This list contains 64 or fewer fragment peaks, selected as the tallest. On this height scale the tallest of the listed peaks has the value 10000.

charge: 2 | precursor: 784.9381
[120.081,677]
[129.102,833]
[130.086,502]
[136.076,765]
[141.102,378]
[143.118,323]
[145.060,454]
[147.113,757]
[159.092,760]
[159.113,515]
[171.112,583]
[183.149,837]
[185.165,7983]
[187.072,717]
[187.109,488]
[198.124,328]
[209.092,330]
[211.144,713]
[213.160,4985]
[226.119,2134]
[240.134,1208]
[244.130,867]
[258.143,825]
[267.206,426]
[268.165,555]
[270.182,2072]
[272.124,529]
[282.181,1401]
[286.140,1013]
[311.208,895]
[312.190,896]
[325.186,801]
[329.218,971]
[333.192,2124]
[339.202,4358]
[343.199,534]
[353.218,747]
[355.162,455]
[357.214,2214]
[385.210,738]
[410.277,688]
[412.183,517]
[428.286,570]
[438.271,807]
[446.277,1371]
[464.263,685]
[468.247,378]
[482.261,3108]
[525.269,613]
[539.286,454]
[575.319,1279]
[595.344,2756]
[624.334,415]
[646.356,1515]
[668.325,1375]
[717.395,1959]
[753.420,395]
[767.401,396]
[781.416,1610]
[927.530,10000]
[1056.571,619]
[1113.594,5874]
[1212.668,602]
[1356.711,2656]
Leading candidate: VLGSVGEPIAAEIWK [99%]
Mods: none | Molecular formula: C73H117N17O21 | Matched intensity: 84% | Bonds covered: 12 of 14 | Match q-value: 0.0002 | Source protein: Acetyl-coenzyme A synthetase (BJF96_g449, A0A444S1H1) | Protein positions: 397-411 | Protein's organism: Verticillium dahliae | Measured neutral mass: 1567.862 Da | Stretches of unproven order: V1-L2, P8-I9
Fragment matches: 927.530: y8, 185.165: a2, 1113.594: y10, 213.160: b2, 339.202: b4-H2O, 482.261: int. PIAAE, 595.344: int. PIAAEI, 1356.711: y13, 357.214: b4, 226.119: int. GSV-H2O, 333.192: y2, 270.182: b3, 717.395: y6, 646.356: y5, 282.181: int. PIA, 446.277: y3, 575.319: y4, 240.134: int. LGS-H2O, 286.140: int. VGE, 329.218: a4, 244.130: int. GSV, 183.149: int. PI-CO, 129.102: y1-H2O, 258.143: int. LGS, 438.271: b5-H2O, 159.092: immonium W, 147.113: y1, 353.218: int. PIAA, 385.210: int. IAAE, 187.072: int. GE, 211.144: int. PI, 1056.571: y9, 1212.668: y11, 171.112: int. LG, 272.124: int. AAE, 159.113: int. SV-CO, 130.086: y1-NH3, 187.109: int. SV, 145.060: int. GS, 624.334: b7-H2O, 143.118: int. LG-CO

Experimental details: The sample under study is from Verticillium dahliae JR2. Experimental condition: strain: JR2; material: mycelium; medium: potato dextrose medium; time: 5 days growth; extract: GFP-Trap pull-down eluate. The digest was prepared with trypsin. Measured on Q Exactive HF. These are deconvoluted peaks, so an ion of higher charge, the precursor included, can appear at its 1+ m/z.